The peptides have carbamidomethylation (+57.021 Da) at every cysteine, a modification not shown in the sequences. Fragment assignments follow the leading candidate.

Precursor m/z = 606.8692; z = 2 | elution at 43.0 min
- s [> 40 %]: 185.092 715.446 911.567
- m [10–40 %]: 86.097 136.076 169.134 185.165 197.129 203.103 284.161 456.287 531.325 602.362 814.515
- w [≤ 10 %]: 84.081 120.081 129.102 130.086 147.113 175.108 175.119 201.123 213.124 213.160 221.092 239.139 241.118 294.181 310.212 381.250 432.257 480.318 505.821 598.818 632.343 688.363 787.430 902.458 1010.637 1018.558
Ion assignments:
175.119  y1 +R
432.257  y4 +SAV
531.325  y5 +V
602.362  y6 +A
715.446  y7 +I
814.515  y8 +V
911.567  y9 +P
456.287  y9 2+
1010.637  y10 +V
505.821  y10 2+
203.103  b2 +TT
185.092  b2-H2O
284.161  b3-H2O
175.108  a2
169.134  internal VP-CO
185.165  internal VI-CO
197.129  internal VP
201.123  internal TV
213.160  internal VI
310.212  internal PVI
381.250  internal PVIA
480.318  internal PVIAV
86.097  Imm-L/I
Rank 1: TTVPVIAVSAVR, very high, 99%
PTMs: none; Formula: C54H97N15O16; Calculated monoisotopic mass: 1211.7238 Da; Mass error: +0.1 ppm; Matched intensity: 85%; Bonds covered: 8 of 11; Order taken from the database: S9-V11

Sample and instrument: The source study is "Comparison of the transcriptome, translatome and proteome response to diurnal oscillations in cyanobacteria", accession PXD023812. Material from Synechocystis sp. PCC 6803 substr. GT-I was analysed. Recorded for this sample: strain: PCC 6803 substrain GT-I; material: cells; medium: BG-11; setting: turbidostat photobioreactor, artificial day-night light regime, 7% CO2. Proteolytic enzyme: trypsin. Mass spectrometer: Q Exactive HF. Fragmentation method: HCD.